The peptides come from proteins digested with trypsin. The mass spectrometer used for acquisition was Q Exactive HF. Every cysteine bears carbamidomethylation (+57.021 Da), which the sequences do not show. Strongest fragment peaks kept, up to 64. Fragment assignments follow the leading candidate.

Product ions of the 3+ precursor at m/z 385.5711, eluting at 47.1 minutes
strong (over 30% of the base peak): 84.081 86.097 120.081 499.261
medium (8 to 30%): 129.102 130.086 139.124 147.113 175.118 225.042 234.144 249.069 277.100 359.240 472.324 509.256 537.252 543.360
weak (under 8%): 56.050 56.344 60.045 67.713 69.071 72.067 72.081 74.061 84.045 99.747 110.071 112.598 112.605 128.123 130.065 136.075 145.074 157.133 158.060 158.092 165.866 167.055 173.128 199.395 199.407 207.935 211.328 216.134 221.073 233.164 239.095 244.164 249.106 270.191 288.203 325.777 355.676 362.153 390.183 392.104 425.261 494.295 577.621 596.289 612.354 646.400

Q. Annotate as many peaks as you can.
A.
  86.10 imm(L/I)
  499.26 b4
  472.32 y4
  175.12 y1
  359.24 y3
  543.36 y5
  270.19 b2
  158.09 y1-NH3
  288.20 y2

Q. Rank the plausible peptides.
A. RLNDIALAIR
ID confidence: secure
Alternatives: none in contention

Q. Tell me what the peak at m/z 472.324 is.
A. Peak m/z 472.324 -> y4: the last 4 residues (LAIR), charge 1+.

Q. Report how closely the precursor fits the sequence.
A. Using the theoretical m/z of 385.5717, one obtains an error of -1.4 ppm.

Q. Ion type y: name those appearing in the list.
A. y1, y2, y3, y4 and y5.